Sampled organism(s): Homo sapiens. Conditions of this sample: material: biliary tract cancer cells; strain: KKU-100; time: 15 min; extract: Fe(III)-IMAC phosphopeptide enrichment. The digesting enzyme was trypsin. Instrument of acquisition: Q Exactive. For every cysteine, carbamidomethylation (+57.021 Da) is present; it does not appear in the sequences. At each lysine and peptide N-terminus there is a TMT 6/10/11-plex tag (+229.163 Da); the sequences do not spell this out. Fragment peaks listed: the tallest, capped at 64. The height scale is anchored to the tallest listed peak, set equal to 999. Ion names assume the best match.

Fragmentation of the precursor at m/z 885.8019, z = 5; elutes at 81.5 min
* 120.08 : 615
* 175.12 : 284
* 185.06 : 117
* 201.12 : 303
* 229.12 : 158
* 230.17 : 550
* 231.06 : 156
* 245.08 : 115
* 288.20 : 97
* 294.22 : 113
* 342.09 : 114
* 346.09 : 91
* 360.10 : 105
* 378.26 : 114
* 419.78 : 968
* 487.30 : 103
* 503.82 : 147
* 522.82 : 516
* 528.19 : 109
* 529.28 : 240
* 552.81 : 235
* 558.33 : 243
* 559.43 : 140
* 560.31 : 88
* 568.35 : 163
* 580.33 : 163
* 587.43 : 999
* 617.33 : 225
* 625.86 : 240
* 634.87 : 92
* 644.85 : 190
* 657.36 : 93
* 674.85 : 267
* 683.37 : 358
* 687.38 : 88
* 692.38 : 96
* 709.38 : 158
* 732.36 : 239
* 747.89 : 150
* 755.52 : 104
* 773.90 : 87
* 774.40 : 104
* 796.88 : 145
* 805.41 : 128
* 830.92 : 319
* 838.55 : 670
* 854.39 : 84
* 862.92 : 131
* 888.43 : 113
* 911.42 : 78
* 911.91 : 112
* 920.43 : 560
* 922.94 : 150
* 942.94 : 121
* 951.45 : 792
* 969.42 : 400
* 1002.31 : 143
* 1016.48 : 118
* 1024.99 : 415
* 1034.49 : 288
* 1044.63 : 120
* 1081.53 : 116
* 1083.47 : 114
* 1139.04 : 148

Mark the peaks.
120.08 imm(F); 175.12 y1; 201.12 int(DI-CO); 229.12 int(DI); 230.17 intact tag; 231.06 int(DD); 245.08 int(ED); 288.20 y2; 294.22 b1++; 342.09 int(EDD-H2O); 346.09 int(DDD); 360.10 int(EDD); 378.26 b3++; 419.78 b4-H3PO4++; 487.30 y4; 503.82 b6-H3PO4++; 522.82 y7++; 528.19 int(PAEDD); 552.81 b6++; 558.33 y5; 559.43 a1; 568.35 b7-H3PO4++; 580.33 y8++; 587.43 b1; 617.33 b7++; 625.86 b8-H3PO4++; 644.85 y9++; 674.85 b8++; 683.37 b9-H3PO4++; 687.38 y6; 709.38 y10++; 732.36 b9++; 747.89 b10-H3PO4++; 755.52 b3; 773.90 y11++; 774.40 y11++ 13C; 796.88 b10++; 805.41 b11-H3PO4++; 830.92 y12++; 838.55 b4-H3PO4; 854.39 b11++; 862.92 b12-H3PO4++; 888.43 y13++; 911.91 b12++; 920.43 b13-H3PO4++; 922.94 y14-H3PO4++; 951.45 y15-H3PO4++; 969.42 b13++; 1024.99 y16-H3PO4++; 1034.49 b15-H3PO4++; 1044.63 y7; 1081.53 y17-H3PO4++; 1083.47 b15++; 1139.04 y18-H3PO4++

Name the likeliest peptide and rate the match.
KPAT(ph)PAEDDEDDDIDLFGS(ph)DNEEEDKEAAQLR (0.99)

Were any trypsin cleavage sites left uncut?
1, after K26.

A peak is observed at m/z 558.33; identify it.
mz=558.33; ion=y5; description=the last 5 residues (AAQLR), charge 1+

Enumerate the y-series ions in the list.
y1, y2, y4, y5, y6, y7, y8, y9, y10, y11, y12 and y13.